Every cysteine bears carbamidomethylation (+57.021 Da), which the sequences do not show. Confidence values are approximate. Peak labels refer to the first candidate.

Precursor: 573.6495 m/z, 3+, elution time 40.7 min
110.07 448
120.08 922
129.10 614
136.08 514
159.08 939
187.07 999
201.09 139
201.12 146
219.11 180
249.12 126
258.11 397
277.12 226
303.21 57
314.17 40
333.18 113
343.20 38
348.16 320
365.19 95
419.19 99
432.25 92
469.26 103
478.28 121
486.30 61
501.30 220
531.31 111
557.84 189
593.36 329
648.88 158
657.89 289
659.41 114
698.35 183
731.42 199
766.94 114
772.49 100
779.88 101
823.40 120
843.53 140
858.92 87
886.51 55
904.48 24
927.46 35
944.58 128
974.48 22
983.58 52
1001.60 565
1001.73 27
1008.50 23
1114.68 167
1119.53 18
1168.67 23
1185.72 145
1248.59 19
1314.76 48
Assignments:
mz,ion
333.18,y3
432.25,y4
531.31,y5
659.41,y6
772.49,y7
843.53,y8
944.58,y9
1001.60,y10
501.30,y10^2
1114.68,y11
557.84,y11^2
1185.72,y12
593.36,y12^2
1314.76,y13
657.89,y13^2
731.42,y14^2
766.94,y15^2
187.07,b2
258.11,b3
129.10,y1-18
983.58,y10-18
648.88,y13-18^2
159.08,a2
201.09,internal EA
219.11,internal AF
249.12,internal FE-28
277.12,internal FE
314.17,internal EAL
343.20,internal ALGT
348.16,internal AFE
419.19,internal AAFE
120.08,immonium F
Interpretation: DAAFEALGTALKVVGEK (prob. 0.99)
Modifications: none | Chemical formula: C77H127N19O25 | Monoisotopic mass: 1717.9251 Da | Precursor mass error: +0.9 ppm | Matched intensity: 78% | Backbone bonds with an ion: 13 of 16 | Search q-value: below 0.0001 | Measured neutral mass: 1717.927 Da | Order taken from the database: D1-A2, G15-K17

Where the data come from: The analysed material came from Homo sapiens. The digest was prepared with trypsin. Fragment ions were generated by HCD.